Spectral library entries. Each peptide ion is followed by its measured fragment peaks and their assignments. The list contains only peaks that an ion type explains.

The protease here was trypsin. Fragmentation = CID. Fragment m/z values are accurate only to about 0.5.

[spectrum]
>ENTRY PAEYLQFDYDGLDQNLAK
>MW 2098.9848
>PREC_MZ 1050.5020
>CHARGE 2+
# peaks
445.1:0.08 y4;461.1:0.34 b4;
546.1:0.17 a5;556.1:0.12 b5-H2O or y5-NH3;
573.2:0.46 y5;574.1:0.60 b5;
575.0:0.22 b5 iso1;688.2:0.43 y6;
689.2:0.15 y6 iso1;702.1:0.49 b6;
703.1:0.21 b6 iso1;849.1:0.43 b7;
850.1:0.20 b7 iso1;858.2:1.00 y8;
859.2:0.49 y8 iso1;946.1:0.12 b8-H2O;
964.2:0.37 b8;973.2:0.45 y9;
974.2:0.30 y9 iso1;1127.1:0.11 b9;
1136.2:0.94 y10;1137.2:0.44 y10 iso1;
1214.2:0.07 a10;1242.2:0.47 b10;
1243.2:0.35 b10 iso1;1251.2:0.86 y11;
1252.3:0.50 y11 iso1;1381.4:0.07 y12-NH3;
1398.3:0.85 y12;1399.3:0.91 y12 iso1;
1412.4:0.09 b12;1526.2:0.54 y13;
1639.4:0.25 y14;1640.3:0.28 y14 iso1;
1802.4:0.11 y15;1803.3:0.12 y15 iso1;
1882.4:0.08 b16;1883.3:0.10 b16 iso1
Estimated probability: 99%

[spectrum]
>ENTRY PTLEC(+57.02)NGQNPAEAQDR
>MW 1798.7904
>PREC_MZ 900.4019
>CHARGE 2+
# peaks
418.1:0.14 y3;441.0:0.10 b4;
489.1:0.49 y4;490.2:0.11 y4 iso1;
600.9:0.10 b5;618.1:0.18 y5;
619.1:0.08 y5 iso1;680.3:0.10 y12++;
698.0:0.08 b6-NH3;715.1:0.08 b6;
769.1:0.08 y7-NH3;786.2:0.87 y7;
882.2:0.71 b8-H2O;883.1:1.00 b8-NH3 or y8-NH3;
891.5:0.25 parent-H2O++;997.2:0.14 b9-NH3;
1014.1:0.25 b9;1085.2:0.23 y10;
1165.2:0.07 b11-NH3;1182.2:0.09 b11;
1199.2:0.16 y11;1200.2:0.07 y11 iso1;
1293.4:0.07 b12-H2O;1311.2:0.11 b12
Estimated probability: 99%